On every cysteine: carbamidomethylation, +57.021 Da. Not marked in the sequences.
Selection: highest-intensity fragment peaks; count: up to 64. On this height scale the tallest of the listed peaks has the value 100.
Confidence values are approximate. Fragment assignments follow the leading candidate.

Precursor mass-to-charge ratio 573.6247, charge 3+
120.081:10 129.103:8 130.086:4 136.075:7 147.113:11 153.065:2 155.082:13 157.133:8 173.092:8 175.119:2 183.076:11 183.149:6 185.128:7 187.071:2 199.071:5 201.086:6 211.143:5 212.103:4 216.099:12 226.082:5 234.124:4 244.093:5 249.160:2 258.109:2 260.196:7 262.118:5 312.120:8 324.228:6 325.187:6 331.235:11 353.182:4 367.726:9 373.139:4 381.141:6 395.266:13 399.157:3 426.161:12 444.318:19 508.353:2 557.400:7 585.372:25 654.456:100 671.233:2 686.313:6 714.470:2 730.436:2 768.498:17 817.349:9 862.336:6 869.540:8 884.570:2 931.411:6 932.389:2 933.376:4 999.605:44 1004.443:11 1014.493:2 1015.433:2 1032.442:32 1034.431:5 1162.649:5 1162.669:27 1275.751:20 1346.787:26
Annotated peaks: 654.456 -> y6, 444.318 -> y4, 768.498 -> y7, 395.266 -> internal PILA, 426.161 -> b4-H2O, 147.113 -> y1, 183.076 -> b2-H2O, 331.235 -> y3, 120.081 -> imm F, 129.103 -> y1-H2O, 312.120 -> b3-H2O, 173.092 -> a2, 869.540 -> y8, 557.400 -> y5, 260.196 -> y2, 324.228 -> internal PIL, 201.086 -> b2, 325.187 -> internal NPI, 130.086 -> y1-NH3, 508.353 -> internal PILAI
Putative peptide: EAENFDGSTNPILAIK (0.99)
Chemical formula: C75H119N19O27
Share of listed intensity explained: 43%
Bonds covered: 9 of 15
Order not fixed by the main ion series: E1-A2, E3-S8

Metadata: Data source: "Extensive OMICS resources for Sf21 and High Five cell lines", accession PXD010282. Organisms in this study: Spodoptera frugiperda and Trichoplusia ni. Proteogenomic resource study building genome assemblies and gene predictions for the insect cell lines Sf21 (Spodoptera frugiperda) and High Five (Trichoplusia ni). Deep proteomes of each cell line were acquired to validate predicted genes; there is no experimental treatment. Experimental condition: strain: High Five; material: cells; extract: tryptic peptides, high pH reversed-phase prefractionated; method: MaxQuant Andromeda peak list, HCD FTMS. Cleaved with trypsin. Fragment peaks have been charge-reduced to 1+ wherever their charge could be determined.